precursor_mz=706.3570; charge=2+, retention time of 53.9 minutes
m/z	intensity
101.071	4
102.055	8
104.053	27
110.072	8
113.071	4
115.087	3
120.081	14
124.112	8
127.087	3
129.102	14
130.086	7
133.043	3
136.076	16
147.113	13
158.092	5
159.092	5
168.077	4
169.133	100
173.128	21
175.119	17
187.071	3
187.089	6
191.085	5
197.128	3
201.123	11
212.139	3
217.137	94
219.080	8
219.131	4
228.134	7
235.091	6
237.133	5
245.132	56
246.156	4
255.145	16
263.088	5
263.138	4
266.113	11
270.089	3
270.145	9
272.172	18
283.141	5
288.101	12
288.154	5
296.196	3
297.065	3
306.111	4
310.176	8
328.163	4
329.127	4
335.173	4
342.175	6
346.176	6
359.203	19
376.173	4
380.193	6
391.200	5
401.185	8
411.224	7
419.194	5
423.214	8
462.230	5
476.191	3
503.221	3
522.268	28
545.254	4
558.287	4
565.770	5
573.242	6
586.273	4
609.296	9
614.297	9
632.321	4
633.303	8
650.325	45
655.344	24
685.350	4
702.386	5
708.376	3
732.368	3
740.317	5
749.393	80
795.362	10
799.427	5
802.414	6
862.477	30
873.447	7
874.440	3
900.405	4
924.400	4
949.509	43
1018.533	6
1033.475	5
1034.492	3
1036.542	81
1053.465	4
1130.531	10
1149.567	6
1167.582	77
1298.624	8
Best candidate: LMMSSIVQYSPR, probability 99%
PTMs: none
Molecular formula: C61H102N16O18S2
Theoretical neutral mass: 1410.6999 Da
Matched intensity: 64%
Measured neutral mass: 1410.699 Da
Order taken from the database: none
Ions assigned: {"y(1)": 175.12, "y(2)": 272.17, "y(3)": 359.20, "y(4)": 522.27, "y(5)": 650.33, "y(6)": 749.39, "y(7)": 862.48, "y(8)": 949.51, "y(9)": 1036.54, "y(10)": 1167.58, "y(11)": 1298.62, "b(2)": 245.13, "b(3)": 376.17, "y(1)-17": 158.09, "y(2)-17": 255.15, "y(3)-17": 342.18, "y(5)-18": 632.32, "y(5)-17": 633.30, "y(6)-17": 732.37, "y(9)-18": 1018.53, "y(10)-18": 1149.57, "a(2)": 217.14, "int. SI-28": 173.13, "int. MS-28": 191.09, "int. SI": 201.12, "int. MS": 219.08, "int. VQ": 228.13, "int. MM-28": 235.09, "int. MM": 263.09, "int. SSI-18": 270.15, "int. MSS-18": 288.10, "int. SSI": 288.15, "int. MSS": 306.11, "int. VQY": 391.20, "int. MSSI": 419.19, "immonium Q": 101.07, "immonium M": 104.05, "immonium Y": 136.08}

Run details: Sample source (organism): Ovis aries. The sample: strain: hair sheep. Proteins were cut into peptides with trypsin. The instrument in this experiment was Q Exactive Plus.